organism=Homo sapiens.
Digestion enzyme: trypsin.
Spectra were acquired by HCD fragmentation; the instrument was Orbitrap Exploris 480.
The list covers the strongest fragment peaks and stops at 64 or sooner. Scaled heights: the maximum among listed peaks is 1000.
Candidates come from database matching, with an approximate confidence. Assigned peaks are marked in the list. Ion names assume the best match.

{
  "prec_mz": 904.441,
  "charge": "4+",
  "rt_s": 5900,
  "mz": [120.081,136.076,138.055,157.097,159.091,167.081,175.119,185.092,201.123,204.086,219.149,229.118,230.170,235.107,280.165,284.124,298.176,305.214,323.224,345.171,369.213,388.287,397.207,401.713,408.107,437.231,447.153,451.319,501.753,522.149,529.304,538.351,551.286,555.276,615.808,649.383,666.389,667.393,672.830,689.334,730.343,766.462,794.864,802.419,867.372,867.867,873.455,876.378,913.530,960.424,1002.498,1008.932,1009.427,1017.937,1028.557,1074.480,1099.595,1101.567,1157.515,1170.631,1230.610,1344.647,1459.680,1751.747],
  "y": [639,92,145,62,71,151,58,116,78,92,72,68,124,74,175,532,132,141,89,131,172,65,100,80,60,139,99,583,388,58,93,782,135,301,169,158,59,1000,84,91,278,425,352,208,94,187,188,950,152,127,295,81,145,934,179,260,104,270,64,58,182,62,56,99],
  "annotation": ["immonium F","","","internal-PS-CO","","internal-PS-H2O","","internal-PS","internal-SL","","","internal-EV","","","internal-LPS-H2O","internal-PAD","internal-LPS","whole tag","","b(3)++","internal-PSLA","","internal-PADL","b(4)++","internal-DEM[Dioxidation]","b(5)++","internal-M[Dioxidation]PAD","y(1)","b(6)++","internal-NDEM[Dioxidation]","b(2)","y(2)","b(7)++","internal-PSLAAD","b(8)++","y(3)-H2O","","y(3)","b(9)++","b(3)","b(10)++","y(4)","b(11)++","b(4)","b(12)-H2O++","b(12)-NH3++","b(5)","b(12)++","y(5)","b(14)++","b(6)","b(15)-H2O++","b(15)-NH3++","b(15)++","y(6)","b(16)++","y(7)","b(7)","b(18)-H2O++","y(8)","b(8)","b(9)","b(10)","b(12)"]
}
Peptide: [TMTpro]-SHC[Carbamidomethyl]IAEVENDEM[Dioxidation]PADLPSLAADFVESK[TMTpro]
Estimated confidence: strong
Competing matches: nothing close
Modifications: a TMTpro tag on the N-terminus, carbamidomethylation on C3, dioxidation on M12 and a TMTpro tag on K27
Molecular formula: C142[13C]14H246N34[15N]4O55S2
Matched intensity: 93%
Taxon: Homo sapiens
Precursor neutral mass: 3613.735 Da
Order taken from the database: S1-H2, P13-A14, P17-L19